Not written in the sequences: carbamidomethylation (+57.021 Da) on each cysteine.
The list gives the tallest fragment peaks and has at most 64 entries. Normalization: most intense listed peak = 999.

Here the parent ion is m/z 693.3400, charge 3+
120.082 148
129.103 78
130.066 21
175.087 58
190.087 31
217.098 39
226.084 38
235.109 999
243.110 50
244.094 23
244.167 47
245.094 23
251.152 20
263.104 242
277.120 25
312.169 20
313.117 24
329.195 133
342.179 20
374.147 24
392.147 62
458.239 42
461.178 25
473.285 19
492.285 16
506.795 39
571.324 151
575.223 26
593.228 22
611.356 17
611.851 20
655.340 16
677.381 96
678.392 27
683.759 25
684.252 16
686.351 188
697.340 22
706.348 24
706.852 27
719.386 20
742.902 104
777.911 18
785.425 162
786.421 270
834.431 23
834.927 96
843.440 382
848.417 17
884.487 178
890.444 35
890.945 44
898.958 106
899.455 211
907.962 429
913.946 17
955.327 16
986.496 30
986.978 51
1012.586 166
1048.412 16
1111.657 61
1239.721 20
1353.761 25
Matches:
1. DFENSMNQVKLLKKDPGN isolated at M+1 0.90
Molecular formula: C89H145N25O30S | Monoisotopic mass: 2076.0310 Da | Matched intensity: 67% | Protein's organism: Homo sapiens | Order not shown by the fragments: D1-F2, K10-N18
Annotation: 1012.586 y9; 506.795 y9^2; 1111.657 y10 +V; 1239.721 y11 +Q; 1353.761 y12 +N; 677.381 y12^2; 742.902 y13^2 +M; 786.421 y14^2 +S; 843.440 y15^2 +N; 907.962 y16^2 +E; 263.104 b2 +DF; 392.147 b3 +E; 611.356 y11-H2O^2; 611.851 y11-NH3^2; 777.911 y14-NH3^2; 834.431 y15-H2O^2; 834.927 y15-NH3^2; 898.958 y16-H2O^2; 899.455 y16-NH3^2; 245.094 b2-H2O; 1048.412 b9-NH3; 235.109 a2; 374.147 int MNQ; 461.178 int SMNQ; 120.082 imm. F

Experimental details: Sample: Homo sapiens. The spectra were recorded with HCD fragmentation.